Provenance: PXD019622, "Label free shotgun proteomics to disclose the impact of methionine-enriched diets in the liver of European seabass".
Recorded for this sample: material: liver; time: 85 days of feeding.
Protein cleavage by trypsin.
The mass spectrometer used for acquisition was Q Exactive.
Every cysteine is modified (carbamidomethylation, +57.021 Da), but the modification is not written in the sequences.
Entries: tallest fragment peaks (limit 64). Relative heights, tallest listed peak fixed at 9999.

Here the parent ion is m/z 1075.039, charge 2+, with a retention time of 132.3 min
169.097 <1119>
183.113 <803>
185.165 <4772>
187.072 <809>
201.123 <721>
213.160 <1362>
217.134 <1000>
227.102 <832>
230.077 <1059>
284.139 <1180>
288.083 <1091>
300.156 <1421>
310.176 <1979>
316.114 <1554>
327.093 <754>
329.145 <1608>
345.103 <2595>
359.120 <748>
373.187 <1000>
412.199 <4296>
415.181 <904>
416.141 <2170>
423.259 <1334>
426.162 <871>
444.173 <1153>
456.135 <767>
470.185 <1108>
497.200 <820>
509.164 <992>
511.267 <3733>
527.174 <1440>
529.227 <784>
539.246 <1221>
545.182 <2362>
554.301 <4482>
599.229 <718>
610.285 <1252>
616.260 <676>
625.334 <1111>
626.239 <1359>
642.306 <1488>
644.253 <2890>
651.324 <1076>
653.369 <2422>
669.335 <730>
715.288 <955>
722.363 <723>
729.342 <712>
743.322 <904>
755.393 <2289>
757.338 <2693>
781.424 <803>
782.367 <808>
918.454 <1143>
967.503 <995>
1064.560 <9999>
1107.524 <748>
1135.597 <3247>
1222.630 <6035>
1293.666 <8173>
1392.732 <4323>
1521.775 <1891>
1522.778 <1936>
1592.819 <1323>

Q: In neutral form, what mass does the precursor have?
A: Using (m/z − 1.00728) × 2, the mass is 2148.063 Da.

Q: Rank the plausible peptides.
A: IVGGDDAEVASAPWQVMLYK
Posterior probability: 99%

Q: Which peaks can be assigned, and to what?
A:
- int(AP), 169.097
- a2, 185.165
- int(DA), 187.072
- b2, 213.160
- int(GGD), 230.077
- int(PW), 284.139
- int(GDD), 288.083
- int(AEV), 300.156
- y2, 310.176
- int(DAE), 316.114
- int(VGGD), 329.145
- int(GGDD), 345.103
- int(GDDA), 359.120
- int(PWQ), 412.199
- int(DAEV), 415.181
- y3, 423.259
- int(PWQV), 511.267
- b6-H2O, 539.246
- y4, 554.301
- b7-H2O, 610.285
- int(PWQVM), 642.306
- y5, 653.369
- a8, 729.342
- int(PWQVML), 755.393
- b8, 757.338
- y6, 781.424
- y7, 967.503
- y8, 1064.560
- y9, 1135.597
- y10, 1222.630
- y11, 1293.666
- y12, 1392.732
- y13, 1521.775
- y13 iso1, 1522.778
- y14, 1592.819

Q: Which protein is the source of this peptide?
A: Prothrombin (f2, A0A8C4GZK5), residues 358 to 377.